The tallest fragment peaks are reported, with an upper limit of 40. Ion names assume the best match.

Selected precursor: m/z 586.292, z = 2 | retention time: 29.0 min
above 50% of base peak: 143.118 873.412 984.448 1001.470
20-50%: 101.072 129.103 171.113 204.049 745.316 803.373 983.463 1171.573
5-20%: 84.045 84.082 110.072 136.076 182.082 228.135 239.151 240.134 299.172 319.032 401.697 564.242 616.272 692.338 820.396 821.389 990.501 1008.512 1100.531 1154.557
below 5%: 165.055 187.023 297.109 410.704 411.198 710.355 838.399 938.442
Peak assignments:
mz,ion
182.082,y1
297.109,y2
616.272,y4
745.316,y5
873.412,y6
1001.470,y7
1100.531,y8
171.113,b2
299.172,b3
990.501,b8
983.463,y7-H2O
984.448,y7-NH3
143.118,a2
1171.573,p
228.135,internal VQ
564.242,internal ERYD
84.045,immonium E-H2O
84.082,immonium K-NH3
101.072,immonium Q
136.076,immonium Y
Call: AVQKERYDY
Probability: 0.99
PTMs: none
Elemental formula: C52H78N14O17
Bonds covered: 7 of 8
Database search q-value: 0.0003
Protein: Centrosomal protein of 104 kDa (CEP104, O60308)
Position in protein: 224-232
Measured neutral mass: 1170.569 Da
Stretches of unproven order: R6-Y7

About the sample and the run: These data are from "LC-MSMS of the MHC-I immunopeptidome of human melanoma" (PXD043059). Taxon: Homo sapiens. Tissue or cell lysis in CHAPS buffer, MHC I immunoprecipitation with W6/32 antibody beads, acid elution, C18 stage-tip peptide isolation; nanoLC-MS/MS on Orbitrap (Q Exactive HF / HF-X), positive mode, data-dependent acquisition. Conditions of this sample: extract: MHC class I immunoprecipitated peptides. Digestion: none; peptides measured without protease treatment.